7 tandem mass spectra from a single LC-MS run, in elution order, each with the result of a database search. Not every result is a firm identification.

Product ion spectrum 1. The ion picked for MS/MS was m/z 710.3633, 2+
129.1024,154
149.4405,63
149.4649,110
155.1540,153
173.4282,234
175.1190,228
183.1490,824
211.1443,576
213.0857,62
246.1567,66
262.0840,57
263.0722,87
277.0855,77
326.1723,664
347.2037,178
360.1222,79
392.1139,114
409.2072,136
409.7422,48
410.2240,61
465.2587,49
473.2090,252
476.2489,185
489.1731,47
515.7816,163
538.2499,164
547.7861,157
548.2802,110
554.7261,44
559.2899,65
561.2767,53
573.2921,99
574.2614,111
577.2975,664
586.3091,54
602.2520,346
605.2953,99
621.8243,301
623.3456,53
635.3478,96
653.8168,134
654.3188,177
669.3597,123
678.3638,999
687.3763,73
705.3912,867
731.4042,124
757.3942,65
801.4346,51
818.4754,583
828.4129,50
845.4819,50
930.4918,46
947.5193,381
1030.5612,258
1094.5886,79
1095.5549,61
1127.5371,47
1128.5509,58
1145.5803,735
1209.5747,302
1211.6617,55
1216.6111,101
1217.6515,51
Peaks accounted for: 175.1190 = y1; 246.1567 = y2; 347.2037 = y3; 476.2489 = y4; 577.2975 = y5; 705.3912 = y6; 818.4754 = y7; 409.7422 = y7++; 947.5193 = y8; 547.7861 = y9++; 1209.5747 = y10; 605.2953 = y10++; 211.1443 = b2; 326.1723 = b3; 473.2090 = b4; 602.2520 = b5; 559.2899 = y5-H2O; 687.3763 = y6-H2O; 930.4918 = y8-NH3; 465.2587 = y8-H2O++; 1030.5612 = y9-CH4SO; 515.7816 = y9-CH4SO++; 1145.5803 = y10-CH4SO; 573.2921 = y10-CH4SO++; 409.2072 = b4-CH4SO; 538.2499 = b5-CH4SO; 183.1490 = a2; 678.3638 = parent-CH4SO++; 263.0722 = DM(+15.99) internal; 277.0855 = M(+15.99)E internal; 392.1139 = DM(+15.99)E internal
Match: (+26.02)-IADM(+15.99)EIKTETAR
Estimated probability: 85%
Other contenders: anything else, 15%
Precursor error: +3.2 ppm | Protein's organism: Fusobacterium nucleatum | Measured neutral mass: 1418.712 Da

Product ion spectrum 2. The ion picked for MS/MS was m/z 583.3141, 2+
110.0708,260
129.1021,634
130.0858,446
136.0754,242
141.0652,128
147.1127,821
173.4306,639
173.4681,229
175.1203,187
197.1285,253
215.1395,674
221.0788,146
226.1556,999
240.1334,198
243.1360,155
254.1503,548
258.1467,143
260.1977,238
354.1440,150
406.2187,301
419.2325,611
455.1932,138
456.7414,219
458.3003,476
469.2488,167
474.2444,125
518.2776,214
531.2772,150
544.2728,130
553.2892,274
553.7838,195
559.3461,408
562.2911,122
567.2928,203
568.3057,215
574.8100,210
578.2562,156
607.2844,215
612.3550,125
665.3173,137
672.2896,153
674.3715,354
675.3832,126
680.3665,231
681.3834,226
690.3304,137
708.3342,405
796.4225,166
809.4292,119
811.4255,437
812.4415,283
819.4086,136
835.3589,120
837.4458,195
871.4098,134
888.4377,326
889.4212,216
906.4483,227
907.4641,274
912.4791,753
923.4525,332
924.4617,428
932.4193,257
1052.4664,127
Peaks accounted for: 147.1127 = y1; 260.1977 = y2; 458.3003 = y4; 559.3461 = y5; 674.3715 = y6; 811.4255 = y7; 406.2187 = y7++; 912.4791 = y8; 456.7414 = y8++; 141.0652 = b1; 254.1503 = b2; 607.2844 = b5; 708.3342 = b6; 129.1021 = y1-H2O; 130.0858 = y1-NH3; 474.2444 = b4-H2O; 690.3304 = b6-H2O; 226.1556 = a2; 574.8100 = parent-NH3++; 197.1285 = LT-H2O internal; 215.1395 = LT internal; 354.1440 = THD internal; 110.0708 = Imm-H
Match: (+26.02)-NLTHDTPTIK
Estimated probability: 90%
Other contenders: none
Precursor error: -0.2 ppm | Protein's organism: Fusobacterium nucleatum | Measured neutral mass: 1164.614 Da

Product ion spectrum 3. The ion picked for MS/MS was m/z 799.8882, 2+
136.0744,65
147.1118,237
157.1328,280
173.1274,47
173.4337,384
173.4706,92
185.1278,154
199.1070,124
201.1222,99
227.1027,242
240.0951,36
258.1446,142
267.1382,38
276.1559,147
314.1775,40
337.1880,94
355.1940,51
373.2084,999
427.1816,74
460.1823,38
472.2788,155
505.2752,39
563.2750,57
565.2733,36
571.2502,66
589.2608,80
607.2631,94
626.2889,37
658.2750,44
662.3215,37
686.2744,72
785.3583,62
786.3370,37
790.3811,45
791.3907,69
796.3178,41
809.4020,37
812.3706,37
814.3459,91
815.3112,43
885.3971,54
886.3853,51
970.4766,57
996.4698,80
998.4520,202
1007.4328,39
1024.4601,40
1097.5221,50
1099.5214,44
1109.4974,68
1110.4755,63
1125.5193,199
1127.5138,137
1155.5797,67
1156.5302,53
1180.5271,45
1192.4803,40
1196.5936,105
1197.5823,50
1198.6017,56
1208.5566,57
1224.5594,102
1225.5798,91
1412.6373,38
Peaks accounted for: 147.1118 = y1; 276.1559 = y2; 373.2084 = y3; 472.2788 = y4; 809.4020 = y7; 185.1278 = b2; 662.3215 = b6; 790.3811 = b7; 1127.5138 = b10; 258.1446 = y2-H2O; 355.1940 = y3-H2O; 607.2631 = y5-H2O; 791.3907 = y7-H2O; 1109.4974 = b10-H2O; 1110.4755 = b10-NH3; 1208.5566 = b11-H2O; 157.1328 = a2; 199.1070 = PE-CO internal; 227.1027 = PE internal; 136.0744 = Imm-Y
Match: AIEQGYQALEVPEK + an aluminium ion in place of three protons (+23.958 Da) (site open)
Estimated probability: 90%
Other contenders: none
Protein's organism: Fusobacterium nucleatum | Measured neutral mass: 1597.762 Da

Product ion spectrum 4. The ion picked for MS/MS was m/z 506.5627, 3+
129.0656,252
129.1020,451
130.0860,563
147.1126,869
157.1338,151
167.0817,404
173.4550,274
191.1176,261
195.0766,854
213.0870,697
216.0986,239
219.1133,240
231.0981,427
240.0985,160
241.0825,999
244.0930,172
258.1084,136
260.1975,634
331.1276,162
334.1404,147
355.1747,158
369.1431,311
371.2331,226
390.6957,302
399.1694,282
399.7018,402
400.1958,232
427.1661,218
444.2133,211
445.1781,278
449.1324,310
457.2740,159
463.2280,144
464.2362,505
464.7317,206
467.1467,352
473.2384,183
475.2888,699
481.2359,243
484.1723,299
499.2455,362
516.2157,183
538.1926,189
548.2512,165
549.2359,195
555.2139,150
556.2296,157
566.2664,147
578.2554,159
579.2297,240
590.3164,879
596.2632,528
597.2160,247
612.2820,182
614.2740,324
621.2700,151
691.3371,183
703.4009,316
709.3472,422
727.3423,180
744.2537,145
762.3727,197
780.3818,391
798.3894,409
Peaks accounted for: -
Match: no peptide assigned
Measured neutral mass: 1516.666 Da

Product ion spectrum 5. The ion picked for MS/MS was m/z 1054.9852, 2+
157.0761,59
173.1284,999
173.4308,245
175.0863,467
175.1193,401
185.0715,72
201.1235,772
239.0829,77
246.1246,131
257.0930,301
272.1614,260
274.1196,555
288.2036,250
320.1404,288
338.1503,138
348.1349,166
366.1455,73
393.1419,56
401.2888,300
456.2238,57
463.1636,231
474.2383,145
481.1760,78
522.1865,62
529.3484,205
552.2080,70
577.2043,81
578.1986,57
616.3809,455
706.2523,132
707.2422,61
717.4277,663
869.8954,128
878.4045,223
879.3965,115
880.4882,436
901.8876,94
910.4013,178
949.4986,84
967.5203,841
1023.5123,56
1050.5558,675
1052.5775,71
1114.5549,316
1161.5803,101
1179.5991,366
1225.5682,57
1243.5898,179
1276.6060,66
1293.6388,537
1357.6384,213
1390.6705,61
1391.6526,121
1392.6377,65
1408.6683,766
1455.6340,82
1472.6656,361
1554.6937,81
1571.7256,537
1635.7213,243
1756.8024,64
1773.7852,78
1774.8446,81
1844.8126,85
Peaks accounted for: 175.1193 = y1; 288.2036 = y2; 401.2888 = y3; 529.3484 = y4; 616.3809 = y5; 717.4277 = y6; 880.4882 = y7; 967.5203 = y8; 1114.5549 = y9; 1243.5898 = y10; 1357.6384 = y11; 1472.6656 = y12; 1635.7213 = y13; 201.1235 = b2; 272.1614 = b3; 474.2383 = b4; 949.4986 = y8-H2O; 1050.5558 = y9-CH4SO; 1179.5991 = y10-CH4SO; 1225.5682 = y10-H2O; 1293.6388 = y11-CH4SO; 1408.6683 = y12-CH4SO; 1455.6340 = y12-NH3; 1571.7256 = y13-CH4SO; 910.4013 = y14-H2O++; 456.2238 = b4-H2O; 173.1284 = a2; 246.1246 = AW(+15.99)-CO internal; 274.1196 = AW(+15.99) internal; 338.1503 = W(+15.99)Y-CO internal; 366.1455 = W(+15.99)Y internal; 393.1419 = YDN internal; 481.1760 = W(+15.99)YD internal; 522.1865 = YDNE internal; 552.2080 = AW(+15.99)YD internal
Match: TVAW(+15.99)YDNEM(+15.99)SYTSQLIR
Estimated probability: 90%
Other contenders: none
Precursor error: +1.8 ppm | Protein's organism: Fusobacterium nucleatum | Measured neutral mass: 2107.956 Da

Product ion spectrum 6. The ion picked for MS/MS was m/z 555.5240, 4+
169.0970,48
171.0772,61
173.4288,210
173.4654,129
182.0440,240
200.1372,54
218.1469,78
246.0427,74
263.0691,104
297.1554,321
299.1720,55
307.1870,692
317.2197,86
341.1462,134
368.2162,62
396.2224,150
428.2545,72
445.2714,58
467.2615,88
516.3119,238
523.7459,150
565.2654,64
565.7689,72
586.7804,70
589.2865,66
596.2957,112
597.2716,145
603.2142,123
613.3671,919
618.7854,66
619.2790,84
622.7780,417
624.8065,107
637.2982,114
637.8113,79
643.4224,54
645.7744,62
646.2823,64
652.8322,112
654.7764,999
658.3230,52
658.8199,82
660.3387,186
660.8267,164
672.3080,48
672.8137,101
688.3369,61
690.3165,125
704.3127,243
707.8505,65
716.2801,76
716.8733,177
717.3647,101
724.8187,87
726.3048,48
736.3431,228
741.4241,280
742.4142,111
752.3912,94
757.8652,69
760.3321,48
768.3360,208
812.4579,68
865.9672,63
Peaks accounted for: 218.1469 = y2; 317.2197 = y3; 445.2714 = y4; 516.3119 = y5; 613.3671 = y6; 307.1870 = y6++; 741.4241 = y8; 812.4579 = y9; 589.2865 = y12++; 624.8065 = y13++; 660.3387 = y14++; 716.8733 = y15++; 752.3912 = y16++; 865.9672 = y18++; 263.0691 = b2; 603.2142 = b5; 716.2801 = b6; 200.1372 = y2-H2O; 428.2545 = y4-NH3; 523.7459 = y11-H2O++; 297.1554 = PAQ internal; 299.1720 = NLA internal; 341.1462 = PEN internal; 396.2224 = PAQV internal; 467.2615 = PAQVA internal
Match: DM(+15.99)PENLALAALDVAGAPAQVAK and a calcium ion in place of two protons (+37.947 Da), position not fixed by the fragments
Estimated probability: 90%
Other contenders: none
Protein's organism: Fusobacterium nucleatum | Measured neutral mass: 2218.067 Da

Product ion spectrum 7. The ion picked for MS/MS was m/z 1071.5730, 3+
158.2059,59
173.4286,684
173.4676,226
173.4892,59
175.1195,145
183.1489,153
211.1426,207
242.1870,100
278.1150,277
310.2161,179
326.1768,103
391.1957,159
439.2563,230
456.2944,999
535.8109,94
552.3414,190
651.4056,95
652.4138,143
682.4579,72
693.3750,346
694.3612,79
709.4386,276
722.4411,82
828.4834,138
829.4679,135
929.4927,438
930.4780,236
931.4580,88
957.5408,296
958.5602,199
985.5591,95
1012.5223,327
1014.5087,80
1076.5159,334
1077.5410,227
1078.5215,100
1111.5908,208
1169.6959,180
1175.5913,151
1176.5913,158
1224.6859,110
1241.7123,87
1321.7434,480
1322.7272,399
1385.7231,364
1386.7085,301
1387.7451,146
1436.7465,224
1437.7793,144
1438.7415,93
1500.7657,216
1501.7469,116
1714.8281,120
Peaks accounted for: 175.1195 = y1; 456.2944 = y4; 652.4138 = y6; 709.4386 = y7; 929.4927 = y9; 1076.5159 = y10; 1175.5913 = y11; 1385.7231 = y13; 693.3750 = y13++; 1500.7657 = y14; 278.1150 = b2; 391.1957 = b3; 828.4834 = b7; 957.5408 = b8; 535.8109 = b9++; 1169.6959 = b10; 1012.5223 = y10-CH4SO; 1111.5908 = y11-CH4SO; 1224.6859 = y12-CH4SO; 183.1489 = PL-CO internal; 211.1426 = PL internal; 242.1870 = LK internal; 439.2563 = PLVE internal; 552.3414 = PLVEI internal; 651.4056 = PLVEIV internal; 1176.5913 = y11 M+1
Match: YNLKPLVEIVATGTGGVDPLVM(+15.99)GM(+31.99)GPVPAIR
Estimated probability: 90%
Other contenders: none
Precursor error: -0.4 ppm | Protein's organism: Fusobacterium nucleatum | Measured neutral mass: 3211.697 Da

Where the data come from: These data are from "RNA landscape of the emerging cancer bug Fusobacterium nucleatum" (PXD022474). Sampled organism(s): Fusobacterium nucleatum subsp. nucleatum ATCC 23726. Conditions of this sample: strain: ATCC 23726. The digest was prepared with trypsin. Fragment spectra were generated by HCD and measured on Orbitrap Fusion.